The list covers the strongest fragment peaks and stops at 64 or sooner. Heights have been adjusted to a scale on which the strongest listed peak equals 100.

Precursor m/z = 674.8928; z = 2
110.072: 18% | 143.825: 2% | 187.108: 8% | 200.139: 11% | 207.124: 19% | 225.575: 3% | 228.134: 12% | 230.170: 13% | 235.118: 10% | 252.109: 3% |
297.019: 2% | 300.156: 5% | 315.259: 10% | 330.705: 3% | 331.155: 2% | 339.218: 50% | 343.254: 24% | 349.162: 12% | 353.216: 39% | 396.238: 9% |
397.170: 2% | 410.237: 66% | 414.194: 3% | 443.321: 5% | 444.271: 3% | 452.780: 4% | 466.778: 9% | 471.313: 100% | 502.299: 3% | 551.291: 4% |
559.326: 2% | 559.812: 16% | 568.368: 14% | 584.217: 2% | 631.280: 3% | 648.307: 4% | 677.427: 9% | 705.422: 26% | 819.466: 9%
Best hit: (tmt)-LQPHNLADVL
Match confidence: 0.99
Calculated monoisotopic mass: 1347.7713 Da | Mass error: -0.2 ppm | Matched intensity: 75% | Bonds covered: 8 of 9 | Neutral mass: 1347.771 Da | Specificity: one end was not made by the enzyme | Order not shown by the fragments: V9-L10
Marked peaks:
  110.072 imm(H)
  200.139 int(NL-CO)
  207.124 int(PH-CO)
  228.134 int(NL)
  230.170 cleaved tag
  235.118 int(PH)
  252.109 int(HN)
  300.156 int(LAD)
  315.259 a1
  343.254 b1
  349.162 int(PHN)
  410.237 b5²⁺
  443.321 a2
  466.778 b6²⁺
  471.313 b2
  502.299 b7²⁺
  551.291 b8-NH3²⁺
  559.812 b8²⁺
  568.368 b3
  648.307 int(PHNLAD)
  677.427 a4
  705.422 b4
  819.466 b5

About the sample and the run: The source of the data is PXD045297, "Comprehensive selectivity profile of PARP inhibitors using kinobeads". The biological source of the sample is Homo sapiens. The digesting enzyme was trypsin.